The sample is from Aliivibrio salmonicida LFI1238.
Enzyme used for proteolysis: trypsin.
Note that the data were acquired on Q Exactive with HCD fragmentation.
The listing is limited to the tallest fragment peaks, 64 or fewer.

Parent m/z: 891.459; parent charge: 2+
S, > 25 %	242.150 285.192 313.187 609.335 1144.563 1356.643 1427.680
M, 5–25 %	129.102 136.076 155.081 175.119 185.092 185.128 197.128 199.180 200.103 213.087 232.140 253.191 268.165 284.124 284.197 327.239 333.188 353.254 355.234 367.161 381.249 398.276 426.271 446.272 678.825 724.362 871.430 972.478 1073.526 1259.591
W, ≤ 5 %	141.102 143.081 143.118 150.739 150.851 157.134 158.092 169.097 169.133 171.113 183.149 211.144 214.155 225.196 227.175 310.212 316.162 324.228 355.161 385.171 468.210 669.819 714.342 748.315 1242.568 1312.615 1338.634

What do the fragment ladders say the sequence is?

Precursor m/z = 891.459, charge = 2+, neutral mass = 1780.903 Da.

y ladder as read from the C-terminus, with water plus a proton (19.018) as the base:
y1 175.119: +156.101 = R
y2 232.140: +57.021 = G
y3 333.188: +101.048 = T
y4 446.272: +113.084 = L/I
y5 609.335: +163.063 = Y
y6 724.362: +115.027 = D
y7 871.430: +147.068 = F
y8 972.478: +101.048 = T
y9 1073.526: +101.048 = T
y10 1144.563: +71.037 = A
y11 1259.591: +115.028 = D
y12 1356.643: +97.052 = P
y13 1427.680: +71.037 = A
Step from the last y ion to MH+: 354.23 = a stretch of undetermined residues

b ions read from the N-terminal end; the starting point is a proton (1.007):
b? 242.150: +241.143 = a gap, perhaps L/I + Q
b? 355.234: +113.084 = L/I
b? 426.271: +71.037 = A

So far the sequence reads <241.143>LAPDATTFDYLTGR, with masses in place of the unread parts. L = Leu or Ile.

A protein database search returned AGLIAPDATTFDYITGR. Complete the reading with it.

Gap 241.143 -> AGL (241.143)
Calculated mass 1780.900 Da; observed 1780.903 Da.

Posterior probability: 0.99
Fragment ions:
1356.64: y12
242.15: b3
609.34: y5
1144.56: y10
1427.68: y13
327.24: a4
355.23: b4
398.28: a5
972.48: y8
284.12: APD internal
1073.53: y9
213.09: PD internal
871.43: y7
1259.59: y11
333.19: y3
284.20: GLI internal
724.36: y6
426.27: b5
199.18: LI-CO internal
678.83: y12^2
175.12: y1
232.14: y2
185.13: IA internal
446.27: y4
185.09: PD-CO internal
136.08: imm(Y)
1338.63: y12-H2O
214.16: a3
143.12: GL-CO internal
171.11: GL internal
227.18: LI internal
157.13: IA-CO internal
385.17: PDAT internal
669.82: y12-H2O^2
141.10: AP-CO internal
355.16: APDA internal
169.10: AP internal
714.34: y13^2
316.16: y3-NH3
158.09: y1-NH3
1242.57: y11-NH3